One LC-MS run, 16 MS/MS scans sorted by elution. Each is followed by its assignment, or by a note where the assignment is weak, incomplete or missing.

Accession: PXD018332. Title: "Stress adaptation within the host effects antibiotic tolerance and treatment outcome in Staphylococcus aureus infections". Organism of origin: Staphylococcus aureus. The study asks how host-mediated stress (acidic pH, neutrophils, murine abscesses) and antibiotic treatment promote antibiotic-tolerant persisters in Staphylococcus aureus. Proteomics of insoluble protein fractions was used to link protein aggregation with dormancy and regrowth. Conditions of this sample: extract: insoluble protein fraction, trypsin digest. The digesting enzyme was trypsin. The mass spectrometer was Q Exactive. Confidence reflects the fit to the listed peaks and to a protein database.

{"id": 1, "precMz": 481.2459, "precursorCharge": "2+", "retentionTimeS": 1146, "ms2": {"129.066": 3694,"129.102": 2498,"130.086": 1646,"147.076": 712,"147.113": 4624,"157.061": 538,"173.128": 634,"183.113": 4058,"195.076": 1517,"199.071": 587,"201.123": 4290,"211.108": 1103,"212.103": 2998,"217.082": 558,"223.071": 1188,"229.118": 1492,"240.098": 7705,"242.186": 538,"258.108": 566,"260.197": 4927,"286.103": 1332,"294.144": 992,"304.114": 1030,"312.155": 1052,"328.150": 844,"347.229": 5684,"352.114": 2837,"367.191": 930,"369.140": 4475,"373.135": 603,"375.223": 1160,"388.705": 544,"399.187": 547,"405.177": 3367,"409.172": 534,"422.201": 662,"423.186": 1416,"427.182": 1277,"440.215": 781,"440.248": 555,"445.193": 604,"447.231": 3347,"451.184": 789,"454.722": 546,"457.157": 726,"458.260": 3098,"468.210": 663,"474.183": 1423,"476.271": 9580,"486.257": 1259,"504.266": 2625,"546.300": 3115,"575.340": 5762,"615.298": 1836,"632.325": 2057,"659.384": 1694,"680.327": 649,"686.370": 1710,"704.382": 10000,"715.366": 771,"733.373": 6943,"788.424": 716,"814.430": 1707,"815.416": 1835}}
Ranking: {"EQEVESIK": "confident, 99%"}
Formula: C40H68N10O17; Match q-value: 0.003; Neutral mass: 960.477 Da
Peak identities: 147.113 (y1), 260.197 (y2), 347.229 (y3), 476.271 (y4), 575.340 (y5), 704.382 (y6), 258.108 (b2), 129.102 (y1-H2O), 130.086 (y1-NH3), 242.186 (y2-H2O), 458.260 (y4-H2O), 686.370 (y6-H2O), 814.430 (y7-H2O), 815.416 (y7-NH3), 240.098 (b2-H2O), 369.140 (b3-H2O), 468.210 (b4-H2O), 173.128 (SI-CO internal), 183.113 (SI-H2O internal), 199.071 (ES-H2O internal), 201.123 (SI internal), 211.108 (EV-H2O internal), 217.082 (ES internal), 229.118 (EV internal), 445.193 (EVES internal)

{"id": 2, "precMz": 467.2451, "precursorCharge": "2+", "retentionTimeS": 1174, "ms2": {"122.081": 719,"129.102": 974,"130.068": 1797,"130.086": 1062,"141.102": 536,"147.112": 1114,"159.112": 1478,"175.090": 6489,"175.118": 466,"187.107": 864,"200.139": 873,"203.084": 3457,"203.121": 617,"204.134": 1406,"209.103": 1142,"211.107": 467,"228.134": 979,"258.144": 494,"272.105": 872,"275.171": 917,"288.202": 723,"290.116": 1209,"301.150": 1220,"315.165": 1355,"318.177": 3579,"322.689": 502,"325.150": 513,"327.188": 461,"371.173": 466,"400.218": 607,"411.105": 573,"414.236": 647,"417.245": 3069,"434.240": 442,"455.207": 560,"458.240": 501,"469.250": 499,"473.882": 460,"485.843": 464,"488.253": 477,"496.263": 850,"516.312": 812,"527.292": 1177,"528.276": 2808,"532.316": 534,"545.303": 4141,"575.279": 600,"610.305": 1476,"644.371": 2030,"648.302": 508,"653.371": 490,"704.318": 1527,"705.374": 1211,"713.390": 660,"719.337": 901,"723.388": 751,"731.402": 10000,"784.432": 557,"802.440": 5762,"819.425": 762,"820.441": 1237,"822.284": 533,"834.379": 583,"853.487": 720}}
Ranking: unidentified
Neutral mass: 932.476 Da

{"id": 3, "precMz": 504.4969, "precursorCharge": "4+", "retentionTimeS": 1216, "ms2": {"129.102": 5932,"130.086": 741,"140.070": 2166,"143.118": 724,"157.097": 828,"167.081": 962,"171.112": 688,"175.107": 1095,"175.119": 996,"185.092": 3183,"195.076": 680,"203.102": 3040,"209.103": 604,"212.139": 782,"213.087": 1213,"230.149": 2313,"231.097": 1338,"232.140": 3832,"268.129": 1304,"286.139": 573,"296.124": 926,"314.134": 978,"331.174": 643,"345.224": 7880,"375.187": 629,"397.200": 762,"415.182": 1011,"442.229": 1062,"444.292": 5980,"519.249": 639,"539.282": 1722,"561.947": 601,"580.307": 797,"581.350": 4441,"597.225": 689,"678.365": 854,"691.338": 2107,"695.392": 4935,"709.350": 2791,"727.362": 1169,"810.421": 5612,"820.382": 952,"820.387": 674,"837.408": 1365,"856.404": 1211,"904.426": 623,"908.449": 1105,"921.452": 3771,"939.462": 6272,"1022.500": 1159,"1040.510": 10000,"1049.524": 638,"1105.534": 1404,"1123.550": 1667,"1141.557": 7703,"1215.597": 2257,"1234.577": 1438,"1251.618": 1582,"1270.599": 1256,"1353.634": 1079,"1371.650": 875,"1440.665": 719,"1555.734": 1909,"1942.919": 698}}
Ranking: {"ETTKPSTETTEDNHVLGR": "confident, 99%"}
Formula: C82H135N25O34; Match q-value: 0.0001; Neutral mass: 2013.958 Da
Peak identities: 175.119 (y1), 232.140 (y2), 345.224 (y3), 444.292 (y4), 581.350 (y5), 695.392 (y6), 810.421 (y7), 939.462 (y8), 1040.510 (y9), 1141.557 (y10), 1270.599 (y11), 1371.650 (y12), 1555.734 (y14), 519.249 (y14+++), 561.947 (y15+++), 231.097 (b2), 678.365 (y6-NH3), 397.200 (y7-NH3++), 921.452 (y8-H2O), 1022.500 (y9-H2O), 1123.550 (y10-H2O), 1353.634 (y12-H2O), 1440.665 (y13-H2O), 213.087 (b2-H2O), 314.134 (b3-H2O), 442.229 (b4-H2O), 539.282 (b5-H2O), 727.362 (b7-H2O), 856.404 (b8-H2O), 203.102 (a2), 143.118 (LG-CO internal), 157.097 (PS-CO internal), 167.081 (PS-H2O internal), 171.112 (LG internal), 185.092 (PS internal), 212.139 (TK-H2O internal), 230.149 (TK internal), 268.129 (PST-H2O internal), 286.139 (PST internal), 415.182 (PSTE internal)

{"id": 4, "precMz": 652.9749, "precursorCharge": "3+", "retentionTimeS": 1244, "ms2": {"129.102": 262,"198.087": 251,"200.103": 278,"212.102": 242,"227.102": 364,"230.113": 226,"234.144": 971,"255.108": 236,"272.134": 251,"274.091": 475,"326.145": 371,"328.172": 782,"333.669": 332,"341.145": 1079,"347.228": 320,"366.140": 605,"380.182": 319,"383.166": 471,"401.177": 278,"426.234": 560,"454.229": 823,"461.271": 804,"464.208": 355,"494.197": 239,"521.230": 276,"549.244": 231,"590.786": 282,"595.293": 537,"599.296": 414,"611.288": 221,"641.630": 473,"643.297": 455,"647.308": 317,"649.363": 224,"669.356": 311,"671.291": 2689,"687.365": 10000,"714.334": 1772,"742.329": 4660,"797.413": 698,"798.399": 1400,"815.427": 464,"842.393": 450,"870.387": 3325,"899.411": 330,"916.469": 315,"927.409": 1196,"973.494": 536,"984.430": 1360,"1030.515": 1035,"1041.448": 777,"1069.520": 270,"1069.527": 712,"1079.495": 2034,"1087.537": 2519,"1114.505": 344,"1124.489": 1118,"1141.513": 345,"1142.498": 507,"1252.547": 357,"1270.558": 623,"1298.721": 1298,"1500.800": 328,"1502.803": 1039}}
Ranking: {"GGGRPDMAQGGGTQPENISK": "confident, 99%"}
Formula: C78H129N27O30S; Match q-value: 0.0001; Neutral mass: 1955.903 Da
Peak identities: 234.144 (y2), 347.228 (y3), 461.271 (y4), 687.365 (y6), 815.427 (y7), 916.469 (y8), 973.494 (y9), 1030.515 (y10), 1087.537 (y11), 328.172 (b4), 671.291 (b7), 742.329 (b8), 870.387 (b9), 927.409 (b10), 464.208 (b10++), 984.430 (b11), 1041.448 (b12), 521.230 (b12++), 1142.498 (b13), 1270.558 (b14), 129.102 (y1-H2O), 669.356 (y6-H2O), 797.413 (y7-H2O), 798.399 (y7-NH3), 1069.527 (y11-H2O), 599.296 (y12-H2O++), 1124.489 (b13-H2O), 1252.547 (b14-H2O), 643.297 (a7), 714.334 (a8), 842.393 (a9), 899.411 (a10), 1114.505 (a13), 647.308 (precursor-NH3+++), 200.103 (AQ internal), 212.102 (TQ-H2O internal), 227.102 (PE internal), 230.113 (TQ internal), 341.145 (PEN internal), 454.229 (PENI internal)

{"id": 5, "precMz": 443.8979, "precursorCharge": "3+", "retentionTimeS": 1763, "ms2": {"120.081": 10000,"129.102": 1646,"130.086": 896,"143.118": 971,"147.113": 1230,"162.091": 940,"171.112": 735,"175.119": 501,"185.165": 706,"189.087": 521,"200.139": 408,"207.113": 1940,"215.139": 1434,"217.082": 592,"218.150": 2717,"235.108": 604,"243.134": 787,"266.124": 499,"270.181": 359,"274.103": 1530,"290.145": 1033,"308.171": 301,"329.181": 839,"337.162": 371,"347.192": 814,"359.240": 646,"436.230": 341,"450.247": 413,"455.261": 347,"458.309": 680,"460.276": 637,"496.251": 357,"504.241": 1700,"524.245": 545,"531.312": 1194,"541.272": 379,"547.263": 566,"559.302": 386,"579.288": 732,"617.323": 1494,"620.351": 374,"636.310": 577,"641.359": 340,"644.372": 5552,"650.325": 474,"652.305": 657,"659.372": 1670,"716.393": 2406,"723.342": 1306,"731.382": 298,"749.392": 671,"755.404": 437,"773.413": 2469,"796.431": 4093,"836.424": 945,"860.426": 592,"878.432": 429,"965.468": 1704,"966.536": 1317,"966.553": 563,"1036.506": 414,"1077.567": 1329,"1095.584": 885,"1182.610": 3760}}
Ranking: {"FSEGLHQAIEAK": "confident, 99%"}
Formula: C59H92N16O19; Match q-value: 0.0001; Neutral mass: 1328.672 Da
Peak identities: 147.113 (y1), 218.150 (y2), 347.192 (y3), 460.276 (y4), 531.312 (y5), 659.372 (y6), 796.431 (y7), 455.261 (y8++), 966.536 (y9), 1095.584 (y10), 1182.610 (y11), 235.108 (b2), 129.102 (y1-H2O), 130.086 (y1-NH3), 200.139 (y2-H2O), 329.181 (y3-H2O), 641.359 (y6-H2O), 1077.567 (y10-H2O), 207.113 (a2), 143.118 (GL-CO internal), 171.112 (GL internal), 189.087 (SE-CO internal), 217.082 (SE internal), 266.124 (HQ internal), 274.103 (SEG internal), 308.171 (GLH internal), 337.162 (HQA internal), 436.230 (GLHQ internal), 450.247 (LHQA internal), 120.081 (Imm-F)
Probable co-eluting peptide: IEGEVALR (2+), giving 175.119 (y1), 243.134 (b2), 359.240 (y3), 458.309 (y4), 644.372 (y6), 773.413 (y7)

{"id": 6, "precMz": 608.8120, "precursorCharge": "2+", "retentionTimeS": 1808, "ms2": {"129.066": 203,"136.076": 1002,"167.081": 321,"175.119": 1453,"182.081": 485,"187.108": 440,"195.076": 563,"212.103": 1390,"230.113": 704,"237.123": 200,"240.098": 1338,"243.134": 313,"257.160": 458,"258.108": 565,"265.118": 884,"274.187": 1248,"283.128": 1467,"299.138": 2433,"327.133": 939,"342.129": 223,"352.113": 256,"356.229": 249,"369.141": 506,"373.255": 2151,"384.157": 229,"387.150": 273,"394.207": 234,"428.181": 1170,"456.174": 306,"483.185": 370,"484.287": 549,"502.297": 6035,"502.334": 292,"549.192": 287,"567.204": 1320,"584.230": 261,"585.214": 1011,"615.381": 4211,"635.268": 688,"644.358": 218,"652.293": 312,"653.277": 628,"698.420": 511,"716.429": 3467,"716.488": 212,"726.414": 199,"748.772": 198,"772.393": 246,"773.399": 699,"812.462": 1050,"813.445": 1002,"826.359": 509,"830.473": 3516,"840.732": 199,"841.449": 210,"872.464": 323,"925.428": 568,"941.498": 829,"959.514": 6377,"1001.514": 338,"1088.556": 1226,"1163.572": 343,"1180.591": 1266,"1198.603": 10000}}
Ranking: {"QEENTIEVVR": "probable, 90%"}
Formula: C50H85N15O20; Neutral mass: 1215.609 Da
Peak identities: 175.119 (y1), 274.187 (y2), 373.255 (y3), 502.297 (y4), 615.381 (y5), 716.429 (y6), 830.473 (y7), 959.514 (y8), 1088.556 (y9), 258.108 (b2), 387.150 (b3), 257.160 (y2-NH3), 356.229 (y3-NH3), 484.287 (y4-H2O), 698.420 (y6-H2O), 812.462 (y7-H2O), 813.445 (y7-NH3), 941.498 (y8-H2O), 240.098 (b2-H2O), 369.141 (b3-H2O), 483.185 (b4-H2O), 584.230 (b5-H2O), 585.214 (b5-NH3), 826.359 (b7-H2O), 925.428 (b8-H2O), 230.113 (a2), 243.134 (IE internal)

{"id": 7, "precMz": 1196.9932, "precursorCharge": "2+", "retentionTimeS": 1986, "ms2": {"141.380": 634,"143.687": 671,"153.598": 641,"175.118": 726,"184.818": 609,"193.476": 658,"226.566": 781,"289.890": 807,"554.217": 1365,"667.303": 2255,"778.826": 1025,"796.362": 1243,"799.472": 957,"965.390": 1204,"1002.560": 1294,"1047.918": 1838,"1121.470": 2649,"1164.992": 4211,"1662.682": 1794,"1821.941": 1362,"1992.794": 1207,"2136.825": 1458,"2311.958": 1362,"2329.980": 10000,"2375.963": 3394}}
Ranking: {"IGETHEGASQM[Oxidation]DWMEQEQDR": "possible, 60%", "something unlisted": "possible, 40%"}
Neutral mass: 2391.972 Da
Peak identities: 175.118 (y1), 1121.470 (y8), 1992.794 (y16), 667.303 (b6), 1662.682 (y14-CH4SO), 1164.992 (precursor-CH4SO++)

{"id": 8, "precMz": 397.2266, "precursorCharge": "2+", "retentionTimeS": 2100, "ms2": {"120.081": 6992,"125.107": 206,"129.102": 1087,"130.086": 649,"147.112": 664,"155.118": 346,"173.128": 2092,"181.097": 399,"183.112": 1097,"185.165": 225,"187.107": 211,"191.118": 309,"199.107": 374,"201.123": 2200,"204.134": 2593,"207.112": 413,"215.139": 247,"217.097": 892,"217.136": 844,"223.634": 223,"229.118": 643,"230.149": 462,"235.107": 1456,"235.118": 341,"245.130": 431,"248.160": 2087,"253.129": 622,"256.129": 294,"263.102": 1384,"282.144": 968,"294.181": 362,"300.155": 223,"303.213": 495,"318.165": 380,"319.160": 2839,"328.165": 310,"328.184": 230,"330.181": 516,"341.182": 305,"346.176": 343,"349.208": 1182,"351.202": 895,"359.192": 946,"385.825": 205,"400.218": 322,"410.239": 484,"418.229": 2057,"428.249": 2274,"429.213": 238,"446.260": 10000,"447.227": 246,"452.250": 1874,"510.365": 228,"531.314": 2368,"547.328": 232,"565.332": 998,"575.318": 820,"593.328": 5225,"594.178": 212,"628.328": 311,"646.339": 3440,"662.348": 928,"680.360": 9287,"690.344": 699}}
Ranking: {"LSFGELK": "likely, 70%", "something unlisted": "unlikely, 30%"}
Neutral mass: 792.439 Da
Peak identities: 147.112 (y1), 446.260 (y4), 223.634 (y4++), 593.328 (y5), 680.360 (y6), 201.123 (b2), 129.102 (y1-H2O), 130.086 (y1-NH3), 428.249 (y4-H2O), 575.318 (y5-H2O), 662.348 (y6-H2O), 183.112 (b2-H2O), 330.181 (b3-H2O), 173.128 (a2), 207.112 (SF-CO internal), 217.097 (SF-H2O internal), 235.107 (SF internal), 282.144 (GEL-H2O internal), 300.155 (GEL internal), 120.081 (Imm-F)
Probable co-eluting peptide: FDIVDGK (2+), giving 204.134 (y2), 263.102 (b2), 319.160 (y3), 418.229 (y4), 531.314 (y5), 646.339 (y6)

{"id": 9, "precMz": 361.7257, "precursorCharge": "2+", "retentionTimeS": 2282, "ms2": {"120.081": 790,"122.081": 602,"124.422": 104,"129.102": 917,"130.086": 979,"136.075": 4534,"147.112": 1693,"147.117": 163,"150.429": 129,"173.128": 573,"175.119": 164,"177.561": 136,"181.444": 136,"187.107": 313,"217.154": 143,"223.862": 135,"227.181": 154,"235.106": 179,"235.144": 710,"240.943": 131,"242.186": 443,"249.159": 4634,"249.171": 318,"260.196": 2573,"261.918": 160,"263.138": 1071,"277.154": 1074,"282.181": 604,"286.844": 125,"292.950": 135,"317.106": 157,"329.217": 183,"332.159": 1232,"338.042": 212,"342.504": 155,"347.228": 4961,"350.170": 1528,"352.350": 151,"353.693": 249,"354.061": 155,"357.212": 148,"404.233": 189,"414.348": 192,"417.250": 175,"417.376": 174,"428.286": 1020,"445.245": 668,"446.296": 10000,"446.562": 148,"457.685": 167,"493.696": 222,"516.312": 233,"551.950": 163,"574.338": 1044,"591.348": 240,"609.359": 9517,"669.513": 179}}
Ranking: no reliable match
Neutral mass: 721.437 Da

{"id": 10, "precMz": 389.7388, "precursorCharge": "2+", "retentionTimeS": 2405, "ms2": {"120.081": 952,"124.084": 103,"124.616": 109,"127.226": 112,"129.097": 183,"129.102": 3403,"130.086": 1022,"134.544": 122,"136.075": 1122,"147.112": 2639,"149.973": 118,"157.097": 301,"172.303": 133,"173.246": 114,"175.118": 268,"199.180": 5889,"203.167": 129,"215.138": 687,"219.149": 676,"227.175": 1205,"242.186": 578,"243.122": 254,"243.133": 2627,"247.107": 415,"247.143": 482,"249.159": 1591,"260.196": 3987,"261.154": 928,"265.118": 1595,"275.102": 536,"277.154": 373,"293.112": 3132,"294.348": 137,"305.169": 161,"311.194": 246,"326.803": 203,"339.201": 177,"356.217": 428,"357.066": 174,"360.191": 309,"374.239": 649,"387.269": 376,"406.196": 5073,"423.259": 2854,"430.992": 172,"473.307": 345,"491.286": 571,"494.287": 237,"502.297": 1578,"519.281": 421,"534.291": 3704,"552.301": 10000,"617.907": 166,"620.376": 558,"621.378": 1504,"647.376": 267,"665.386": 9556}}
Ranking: none found
Neutral mass: 777.463 Da

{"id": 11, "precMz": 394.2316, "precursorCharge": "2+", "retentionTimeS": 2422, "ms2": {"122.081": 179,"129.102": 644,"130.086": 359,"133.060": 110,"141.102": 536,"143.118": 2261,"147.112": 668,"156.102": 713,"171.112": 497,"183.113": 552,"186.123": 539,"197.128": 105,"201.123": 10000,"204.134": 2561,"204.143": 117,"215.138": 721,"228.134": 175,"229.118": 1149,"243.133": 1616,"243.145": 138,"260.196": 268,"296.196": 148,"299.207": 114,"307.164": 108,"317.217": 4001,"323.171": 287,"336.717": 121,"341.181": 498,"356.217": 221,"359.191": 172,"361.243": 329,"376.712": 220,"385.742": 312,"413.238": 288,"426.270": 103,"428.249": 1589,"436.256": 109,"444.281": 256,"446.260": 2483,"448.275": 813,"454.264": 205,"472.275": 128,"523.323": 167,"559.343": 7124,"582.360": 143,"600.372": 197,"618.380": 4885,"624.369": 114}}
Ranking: {"DIIEIGK": "confident, 98%"}
Formula: C35H62N8O12; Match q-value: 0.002; Neutral mass: 786.449 Da
Peak identities: 147.112 (y1), 204.134 (y2), 317.217 (y3), 446.260 (y4), 559.343 (y5), 336.717 (y6++), 229.118 (b2), 129.102 (y1-H2O), 130.086 (y1-NH3), 186.123 (y2-H2O), 299.207 (y3-H2O), 428.249 (y4-H2O), 201.123 (a2), 143.118 (IG-CO internal), 171.112 (IG internal), 215.138 (IE-CO internal), 243.133 (IE internal), 356.217 (IIE internal), 413.238 (IEIG internal)

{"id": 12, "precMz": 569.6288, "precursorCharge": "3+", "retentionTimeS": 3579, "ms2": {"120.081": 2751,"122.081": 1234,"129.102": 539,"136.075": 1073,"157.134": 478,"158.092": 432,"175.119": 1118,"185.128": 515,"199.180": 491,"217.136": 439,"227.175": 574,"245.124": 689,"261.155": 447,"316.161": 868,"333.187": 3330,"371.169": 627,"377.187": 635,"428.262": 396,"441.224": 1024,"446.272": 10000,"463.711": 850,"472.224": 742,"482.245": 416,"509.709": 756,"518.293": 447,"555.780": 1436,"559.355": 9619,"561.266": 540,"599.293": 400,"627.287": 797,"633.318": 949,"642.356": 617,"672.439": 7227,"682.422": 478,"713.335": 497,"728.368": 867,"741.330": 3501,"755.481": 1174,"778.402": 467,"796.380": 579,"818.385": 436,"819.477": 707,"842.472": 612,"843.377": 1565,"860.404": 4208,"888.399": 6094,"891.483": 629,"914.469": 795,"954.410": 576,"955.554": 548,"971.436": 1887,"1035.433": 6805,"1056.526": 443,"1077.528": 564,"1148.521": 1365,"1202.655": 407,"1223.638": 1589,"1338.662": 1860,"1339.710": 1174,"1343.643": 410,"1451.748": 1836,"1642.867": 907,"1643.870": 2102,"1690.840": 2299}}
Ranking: {"FGVHGENFM[Oxidation]ILLASR": "confident, 99%"}
Formula: C77H119N21O21S; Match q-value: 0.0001; Neutral mass: 1705.865 Da
Peak identities: 175.119 (y1), 333.187 (y3), 446.272 (y4), 559.355 (y5), 672.439 (y6), 819.477 (y7), 441.224 (b4), 627.287 (b6), 741.330 (b7), 371.169 (b7++), 888.399 (b8), 1035.433 (b9), 1148.521 (b10), 158.092 (y1-NH3), 245.124 (y2-NH3), 316.161 (y3-NH3), 428.262 (y4-H2O), 755.481 (y7-CH4SO), 1202.655 (y11-CH4SO), 1339.710 (y12-CH4SO), 971.436 (b9-CH4SO), 509.709 (b9-NH3++), 599.293 (a6), 713.335 (a7), 860.404 (a8), 157.134 (LA-CO internal), 185.128 (LA internal), 199.180 (IL-CO internal), 227.175 (IL internal), 120.081 (Imm-F)

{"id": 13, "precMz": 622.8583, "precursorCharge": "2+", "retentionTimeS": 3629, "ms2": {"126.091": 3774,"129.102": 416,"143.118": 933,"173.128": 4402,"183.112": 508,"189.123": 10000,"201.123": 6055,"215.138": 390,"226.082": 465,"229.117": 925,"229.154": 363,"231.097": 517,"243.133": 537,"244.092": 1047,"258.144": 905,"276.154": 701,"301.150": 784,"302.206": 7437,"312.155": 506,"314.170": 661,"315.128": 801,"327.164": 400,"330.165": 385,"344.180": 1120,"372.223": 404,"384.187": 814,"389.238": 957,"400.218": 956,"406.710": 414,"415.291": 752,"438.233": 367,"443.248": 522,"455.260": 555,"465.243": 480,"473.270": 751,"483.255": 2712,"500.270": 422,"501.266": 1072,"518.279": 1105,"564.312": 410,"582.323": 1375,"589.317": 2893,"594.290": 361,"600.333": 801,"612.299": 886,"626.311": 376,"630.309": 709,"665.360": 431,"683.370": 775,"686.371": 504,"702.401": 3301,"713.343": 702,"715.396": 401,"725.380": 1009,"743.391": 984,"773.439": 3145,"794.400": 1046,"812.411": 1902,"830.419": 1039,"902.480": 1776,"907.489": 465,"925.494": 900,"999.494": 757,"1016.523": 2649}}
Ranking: {"LISETLAQLEK": "unlikely, 30%", "LSIETLAQLEK": "unlikely, 5%", "something unlisted": "likely, 65%"}
The peaks leave doubt about the order of one residue pair.
Neutral mass: 1243.702 Da
Peak identities under the best match: 276.154 (y2), 389.238 (y3), 443.248 (b4), 129.102 (y1-H2O), 258.144 (y2-H2O), 500.270 (y4-NH3), 501.266 (y9-NH3++)
Probable co-eluting peptide: DLNEAIAELEK (2+), giving 229.117 (b2), 518.279 (y4), 589.317 (y5), 702.401 (y6), 773.439 (y7), 902.480 (y8), 1016.523 (y9)

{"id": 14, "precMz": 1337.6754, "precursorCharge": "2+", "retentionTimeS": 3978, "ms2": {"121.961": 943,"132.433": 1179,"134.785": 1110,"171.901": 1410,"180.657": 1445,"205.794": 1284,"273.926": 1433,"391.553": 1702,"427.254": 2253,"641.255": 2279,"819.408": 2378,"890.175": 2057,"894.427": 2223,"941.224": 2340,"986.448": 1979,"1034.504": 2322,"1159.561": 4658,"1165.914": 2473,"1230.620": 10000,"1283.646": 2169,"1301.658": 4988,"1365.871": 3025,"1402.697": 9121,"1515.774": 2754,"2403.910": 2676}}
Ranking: {"IVDVM[Oxidation]TQENLITAPVNTTLEEAEK": "probable, 90%"}
Formula: C114H192N28O43S; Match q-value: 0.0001; Neutral mass: 2673.336 Da
Peak identities: 819.408 (y7), 1034.504 (y9), 1230.620 (y11), 1301.658 (y12), 1402.697 (y13), 1515.774 (y14), 427.254 (b4), 1159.561 (b10), 1283.646 (y12-H2O)

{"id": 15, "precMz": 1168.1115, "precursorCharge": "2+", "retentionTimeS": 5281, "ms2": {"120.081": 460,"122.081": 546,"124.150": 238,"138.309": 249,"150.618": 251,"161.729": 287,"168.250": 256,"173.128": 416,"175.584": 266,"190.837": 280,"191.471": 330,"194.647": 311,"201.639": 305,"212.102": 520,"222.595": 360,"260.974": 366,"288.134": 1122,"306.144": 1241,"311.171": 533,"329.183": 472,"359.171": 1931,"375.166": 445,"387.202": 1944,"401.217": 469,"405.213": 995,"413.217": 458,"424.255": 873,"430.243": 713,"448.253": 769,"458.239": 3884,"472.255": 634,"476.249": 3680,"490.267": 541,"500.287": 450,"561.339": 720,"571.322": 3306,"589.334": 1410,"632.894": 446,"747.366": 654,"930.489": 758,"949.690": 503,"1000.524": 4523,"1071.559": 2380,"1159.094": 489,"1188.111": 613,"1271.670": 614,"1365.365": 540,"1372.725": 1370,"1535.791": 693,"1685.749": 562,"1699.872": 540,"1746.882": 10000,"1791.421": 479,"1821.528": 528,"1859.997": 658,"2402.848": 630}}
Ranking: {"GFTVAIPNYTSLAPMLEQLNR": "probable, 90%"}
Formula: C105H167N27O31S; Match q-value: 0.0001; Neutral mass: 2334.208 Da
Peak identities: 1000.524 (y8), 1071.559 (y9), 1271.670 (y11), 1372.725 (y12), 1535.791 (y13), 1746.882 (y15), 930.489 (y16++), 306.144 (b3), 405.213 (b4), 476.249 (b5), 589.334 (b6), 288.134 (b3-H2O), 387.202 (b4-H2O), 458.239 (b5-H2O), 571.322 (b6-H2O), 448.253 (a5), 561.339 (a6), 1159.094 (precursor-H2O++), 212.102 (PN internal), 375.166 (PNY internal), 120.081 (Imm-F)

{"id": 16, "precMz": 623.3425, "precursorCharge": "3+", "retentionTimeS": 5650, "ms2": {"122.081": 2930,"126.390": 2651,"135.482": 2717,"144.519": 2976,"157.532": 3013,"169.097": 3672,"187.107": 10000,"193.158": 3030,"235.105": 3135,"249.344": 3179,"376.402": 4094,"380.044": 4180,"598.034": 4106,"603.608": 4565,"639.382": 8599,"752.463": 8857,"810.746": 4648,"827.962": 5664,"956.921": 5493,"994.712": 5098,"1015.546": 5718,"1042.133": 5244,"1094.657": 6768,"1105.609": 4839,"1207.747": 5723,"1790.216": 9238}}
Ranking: {"DVPAYDLGATLIEHIIK": "probable, 90%"}
Formula: C86H138N20O26; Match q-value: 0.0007; Neutral mass: 1867.006 Da
Peak identities: 639.382 (y5), 752.463 (y6), 1094.657 (y10), 1207.747 (y11), 187.107 (a2)